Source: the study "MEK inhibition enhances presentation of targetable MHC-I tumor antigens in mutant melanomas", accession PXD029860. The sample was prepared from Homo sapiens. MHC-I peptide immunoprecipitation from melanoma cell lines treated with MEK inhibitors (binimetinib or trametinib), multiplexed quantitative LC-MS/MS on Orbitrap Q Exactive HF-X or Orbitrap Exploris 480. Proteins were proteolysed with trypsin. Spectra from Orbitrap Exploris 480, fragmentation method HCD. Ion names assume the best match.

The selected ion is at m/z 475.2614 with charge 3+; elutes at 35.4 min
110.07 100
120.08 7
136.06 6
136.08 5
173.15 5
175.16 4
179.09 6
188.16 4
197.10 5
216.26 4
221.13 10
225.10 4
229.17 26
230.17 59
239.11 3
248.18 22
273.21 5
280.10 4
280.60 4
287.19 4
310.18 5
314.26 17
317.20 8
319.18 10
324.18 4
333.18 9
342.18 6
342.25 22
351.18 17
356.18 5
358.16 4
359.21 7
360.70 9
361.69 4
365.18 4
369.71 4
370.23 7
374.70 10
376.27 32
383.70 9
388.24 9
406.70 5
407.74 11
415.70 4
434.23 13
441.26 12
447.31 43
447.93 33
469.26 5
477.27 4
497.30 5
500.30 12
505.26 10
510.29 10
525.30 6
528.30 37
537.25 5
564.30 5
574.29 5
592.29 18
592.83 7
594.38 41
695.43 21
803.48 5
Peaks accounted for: imm H (110.07), intact tag (230.17), y2 (447.31), y3 (594.38), b4-CH4SO (528.30), y1 (376.27), y4 (695.43), b4 (592.29), b3-CH4SO (441.26), y5-H2O^2 (407.74), b3 (505.26), imm F (120.08), b2-CH4SO (370.23), b4-H2O (574.29), b5-H2O^2 (356.18), b6-H2O^2 (406.70), precursor-H2O^3 (469.26), a4 (564.30), int SH-CO (197.10), b6^2 (415.70), b1 (287.19), b5^2 (365.18), a3 (477.27), int SH (225.10), int HT (239.11)
Proposed peptide: [+229.1629]-GM[+15.9949]ASHTFAK[+229.1629]
Confidence in the match: 0.99
Lower-ranked matches: nothing close
Theoretical neutral mass: 1422.7695 Da | Precursor error: -5.0 ppm | Source protein: Melanophilin (MLPH, Q9BV36) | Species: Homo sapiens